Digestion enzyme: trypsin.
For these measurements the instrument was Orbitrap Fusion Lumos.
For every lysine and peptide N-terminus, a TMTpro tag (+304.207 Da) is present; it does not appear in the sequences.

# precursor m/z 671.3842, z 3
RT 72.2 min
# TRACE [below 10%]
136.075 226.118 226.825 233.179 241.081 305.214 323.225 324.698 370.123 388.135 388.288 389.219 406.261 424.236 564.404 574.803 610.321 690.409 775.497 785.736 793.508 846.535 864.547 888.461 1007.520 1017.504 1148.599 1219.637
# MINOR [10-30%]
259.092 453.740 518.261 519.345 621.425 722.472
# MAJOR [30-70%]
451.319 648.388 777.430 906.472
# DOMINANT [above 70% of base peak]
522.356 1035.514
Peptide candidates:
1) TLEEEEIAATVAK (confidence 99%)
Modified residues: only the fixed ones
Explained intensity: 83%
Backbone bonds with an ion: 12 of 12
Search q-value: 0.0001
Observed mass: 2011.131 Da
Stretches of unproven order: none
Interpreted peaks:
241.081: internal EE-H2O
259.092: internal EE
305.214: cleaved tag
370.123: internal EEE-H2O
388.135: internal EEE
406.261: b1
451.319: y1
519.345: b2
522.356: y2
621.425: y3
648.388: b3
722.472: y4
775.497: y5-H2O
777.430: b4
793.508: y5
846.535: y6-H2O
864.547: y6
888.461: b5-H2O
906.472: b5
1007.520: a6
1017.504: b6-H2O
1035.514: b6
1148.599: b7
1219.637: b8